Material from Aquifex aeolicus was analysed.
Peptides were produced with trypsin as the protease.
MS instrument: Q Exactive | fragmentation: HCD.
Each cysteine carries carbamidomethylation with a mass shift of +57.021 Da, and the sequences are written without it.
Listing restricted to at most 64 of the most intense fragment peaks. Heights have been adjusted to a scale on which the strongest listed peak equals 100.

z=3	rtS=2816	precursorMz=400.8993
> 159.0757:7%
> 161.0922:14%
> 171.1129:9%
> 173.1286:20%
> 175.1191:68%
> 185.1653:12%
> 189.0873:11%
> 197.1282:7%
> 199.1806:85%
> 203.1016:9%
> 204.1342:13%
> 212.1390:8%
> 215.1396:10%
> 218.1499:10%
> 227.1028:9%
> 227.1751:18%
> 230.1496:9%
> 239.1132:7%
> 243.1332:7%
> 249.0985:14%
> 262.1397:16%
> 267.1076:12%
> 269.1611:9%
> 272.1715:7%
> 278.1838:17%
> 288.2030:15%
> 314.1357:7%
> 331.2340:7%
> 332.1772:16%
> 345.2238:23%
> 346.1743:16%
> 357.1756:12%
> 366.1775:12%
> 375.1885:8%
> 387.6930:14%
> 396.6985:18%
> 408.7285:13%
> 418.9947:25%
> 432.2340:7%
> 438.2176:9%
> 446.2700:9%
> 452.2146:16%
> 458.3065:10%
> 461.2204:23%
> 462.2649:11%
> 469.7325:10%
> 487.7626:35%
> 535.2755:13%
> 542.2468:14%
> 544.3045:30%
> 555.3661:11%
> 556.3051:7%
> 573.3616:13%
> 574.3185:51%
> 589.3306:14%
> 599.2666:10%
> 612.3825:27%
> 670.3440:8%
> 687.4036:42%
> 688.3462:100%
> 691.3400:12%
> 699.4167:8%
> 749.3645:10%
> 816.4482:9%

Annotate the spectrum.
  262.14 y2 +DK
  688.35 y6
  816.45 y7 +K
  408.73 y7(2+)
  487.76 y9(2+) +GT
  544.30 y10(2+) +L
  227.18 b2 +IL
  670.34 y6-18
  199.18 a2
  314.14 internal-PES
  542.25 internal-PESID

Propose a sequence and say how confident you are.
ILGTKPESIDK
Certainty: secure
Runners-up: nothing close

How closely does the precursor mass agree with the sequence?
The error is -0.1 ppm, given a calculated m/z of 400.8993.

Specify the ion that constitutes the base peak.
m/z 688.3462 represents y6, namely the last 6 residues (PESIDK), charge 1+.